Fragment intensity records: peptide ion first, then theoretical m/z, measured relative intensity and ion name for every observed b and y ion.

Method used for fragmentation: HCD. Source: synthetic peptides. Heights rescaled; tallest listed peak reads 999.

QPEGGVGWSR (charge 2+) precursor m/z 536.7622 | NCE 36
> 175.119 : 311 "y1"
> 226.119 : 31 "b2"
> 262.151 : 245 "y2"
> 355.161 : 11 "b3"
> 448.230 : 143 "y3"
> 472.733 : 33 "y9^2+"
> 505.252 : 999 "y4"
> 604.320 : 239 "y5"
> 661.342 : 288 "y6"
> 718.363 : 658 "y7"
> 847.406 : 841 "y8"
> 898.405 : 34 "b9"
> 944.458 : 79 "y9"

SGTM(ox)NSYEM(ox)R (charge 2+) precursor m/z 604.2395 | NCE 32
> 145.061 : 95 "b2"
> 175.119 : 194 "y1"
> 246.108 : 289 "b3"
> 322.154 : 357 "y2"
> 393.144 : 112 "b4"
> 451.197 : 406 "y3"
> 481.689 : 215 "y7^2+"
> 507.187 : 49 "b5"
> 532.213 : 181 "y8^2+"
> 560.724 : 22 "y9^2+"
> 594.219 : 32 "b6"
> 614.260 : 667 "y4"
> 701.292 : 712 "y5"
> 757.282 : 14 "b7"
> 815.335 : 999 "y6"
> 962.371 : 261 "y7"
> 1063.418 : 28 "y8"
> 1120.440 : 11 "y9"

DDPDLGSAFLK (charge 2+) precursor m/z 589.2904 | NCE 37
> 147.113 : 494 "y1"
> 231.061 : 260 "b2"
> 260.197 : 505 "y2"
> 283.171 : 18 "y5^2+"
> 328.114 : 119 "b3"
> 368.224 : 4 "y7^2+"
> 407.265 : 390 "y3"
> 443.141 : 65 "b4"
> 474.263 : 345 "y9^2+"
> 478.302 : 181 "y4"
> 556.225 : 35 "b5"
> 565.334 : 199 "y5"
> 613.246 : 3 "b6"
> 622.356 : 999 "y6"
> 735.440 : 721 "y7"
> 850.467 : 750 "y8"
> 947.520 : 181 "y9"

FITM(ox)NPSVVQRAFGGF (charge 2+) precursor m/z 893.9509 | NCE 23
> 166.086 : 45 "y1"
> 223.108 : 30 "y2"
> 261.160 : 142 "b2"
> 280.129 : 78 "y3"
> 362.207 : 100 "b3"
> 427.198 : 208 "y4"
> 498.235 : 73 "y5"
> 509.243 : 168 "b4"
> 582.812 : 49 "y11^2+"
> 623.286 : 478 "b5"
> 639.833 : 33 "y12^2+"
> 645.337 : 37 "b11^2+"
> 654.336 : 264 "y6"
> 680.856 : 262 "b12^2+"
> 713.351 : 128 "y13^2+"
> 720.339 : 51 "b6"
> 754.390 : 552 "b13^2+"
> 763.875 : 999 "y14^2+"
> 782.394 : 392 "y7"
> 782.901 : 251 "b14^2+"
> 807.371 : 44 "b7"
> 811.411 : 269 "b15^2+"
> 820.417 : 68 "y15^2+"
> 881.463 : 615 "y8"
> 906.439 : 194 "b8"
> 980.531 : 114 "y9"
> 1005.507 : 142 "b9"
> 1067.563 : 114 "y10"
> 1133.566 : 78 "b10"
> 1164.616 : 945 "y11"
> 1278.659 : 313 "y12"
> 1289.667 : 68 "b11"
> 1360.704 : 90 "b12"
> 1425.694 : 56 "y13"
> 1507.773 : 15 "b13"
> 1526.742 : 89 "y14"

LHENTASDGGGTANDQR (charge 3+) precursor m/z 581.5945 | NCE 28
> 175.119 : 178 "y1"
> 251.150 : 204 "b2"
> 302.146 : 94 "y5^2+"
> 303.178 : 440 "y2"
> 333.664 : 136 "b6^2+"
> 352.670 : 74 "y6^2+"
> 418.204 : 139 "y3"
> 438.202 : 127 "y9^2+"
> 463.204 : 158 "b9^2+"
> 491.715 : 129 "b10^2+"
> 520.226 : 92 "b11^2+"
> 532.247 : 635 "y4"
> 539.231 : 152 "y11^2+"
> 570.749 : 140 "b12^2+"
> 574.750 : 64 "y12^2+"
> 595.283 : 247 "b5"
> 603.284 : 999 "y5"
> 666.321 : 424 "b6"
> 704.332 : 369 "y6"
> 753.353 : 436 "b7"
> 761.354 : 254 "y7"
> 818.375 : 184 "y8"
> 868.380 : 283 "b8"
> 875.397 : 189 "y9"
> 925.401 : 155 "b9"
> 982.422 : 65 "b10"
> 1039.444 : 143 "b11"
> 1077.456 : 66 "y11"